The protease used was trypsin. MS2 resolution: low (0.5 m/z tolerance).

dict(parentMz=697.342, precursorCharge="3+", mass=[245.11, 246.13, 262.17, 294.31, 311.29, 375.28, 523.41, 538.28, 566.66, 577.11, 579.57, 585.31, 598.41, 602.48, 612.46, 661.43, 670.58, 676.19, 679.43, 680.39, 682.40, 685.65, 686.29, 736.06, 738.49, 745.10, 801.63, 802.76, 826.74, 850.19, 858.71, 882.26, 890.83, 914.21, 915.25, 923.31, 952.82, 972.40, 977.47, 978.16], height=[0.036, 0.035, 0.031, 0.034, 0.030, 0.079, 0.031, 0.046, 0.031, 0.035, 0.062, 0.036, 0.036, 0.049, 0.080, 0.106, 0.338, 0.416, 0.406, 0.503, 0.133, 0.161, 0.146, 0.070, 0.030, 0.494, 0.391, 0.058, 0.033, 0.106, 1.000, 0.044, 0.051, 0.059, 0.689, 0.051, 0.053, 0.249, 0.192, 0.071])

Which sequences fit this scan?
1. M[Oxidation]NLNIETTTQDKFYEVK (99%)

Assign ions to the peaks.
538.28 y4; 685.65 y5; 579.57 y9^2+; 680.39 y11^2+; 745.10 y12^2+; 801.63 y13^2+; 915.25 y15^2+; 262.17 b2; 602.48 b5; 923.31 b15^2+; 585.31 b5-17; 858.71 y14^2+ or b14^2+; 972.40 y16^2+ or b16^2+

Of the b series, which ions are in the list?
b2, b5 and b15.

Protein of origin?
Anti-sigma-B factor antagonist (rsbV, P66837), residues 1 to 17.